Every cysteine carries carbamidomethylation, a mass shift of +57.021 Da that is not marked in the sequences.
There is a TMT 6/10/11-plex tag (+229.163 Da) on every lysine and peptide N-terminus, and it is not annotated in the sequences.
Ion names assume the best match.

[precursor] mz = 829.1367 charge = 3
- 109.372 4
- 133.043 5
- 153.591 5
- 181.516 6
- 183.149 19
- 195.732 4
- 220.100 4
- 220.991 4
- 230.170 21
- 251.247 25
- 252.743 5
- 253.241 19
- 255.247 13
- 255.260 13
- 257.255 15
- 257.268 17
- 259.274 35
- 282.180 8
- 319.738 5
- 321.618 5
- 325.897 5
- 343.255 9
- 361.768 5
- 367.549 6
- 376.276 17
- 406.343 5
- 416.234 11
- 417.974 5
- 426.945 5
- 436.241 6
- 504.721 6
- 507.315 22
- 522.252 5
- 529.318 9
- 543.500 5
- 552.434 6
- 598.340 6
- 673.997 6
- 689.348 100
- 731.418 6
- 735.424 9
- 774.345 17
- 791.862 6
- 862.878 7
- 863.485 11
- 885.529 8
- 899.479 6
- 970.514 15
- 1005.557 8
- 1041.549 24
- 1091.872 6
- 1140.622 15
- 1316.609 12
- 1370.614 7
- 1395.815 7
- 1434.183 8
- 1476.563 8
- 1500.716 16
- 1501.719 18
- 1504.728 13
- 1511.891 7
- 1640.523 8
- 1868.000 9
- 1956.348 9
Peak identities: b4 at 689.348, b8 at 1041.549, y2 at 507.315, whole tag at 230.170, y1 at 376.276, b7 at 970.514, b9 at 1140.622, b2 at 416.234, y5 at 863.485, b3 at 529.318, y4 at 735.424, internal PLA at 282.180, y7 at 1005.557, b6 at 899.479, imm C(cam) at 133.043
Likeliest peptide: GELCPLAAVIGGIAAQEVMK
ID confidence: almost certain, 99%
Other contenders: nothing close
Formula: C104[13C]8H191N25[15N]2O31S2
Calculated mass: 2484.3850 Da
Error: +1.3 ppm
Intensity explained: 38%
Backbone bonds with an ion: 12 of 19
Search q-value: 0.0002
Source protein: E1 ubiquitin-activating enzyme (MGAL_10B049942, A0A8B6GA17)
Precursor neutral mass: 2484.388 Da

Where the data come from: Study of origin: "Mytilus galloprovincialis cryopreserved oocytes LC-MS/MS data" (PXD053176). Material from Mytilus galloprovincialis was analysed. Experimental condition: material: oocytes; multiplexed conditions: seawater control, DMSO 1.5 M, ethylene glycol 1.5 M, each cryoprotectant with flash freezing or monitored slow freezing; fraction: 6. Enzyme used for proteolysis: trypsin. The mass spectrometer was LTQ Orbitrap Elite.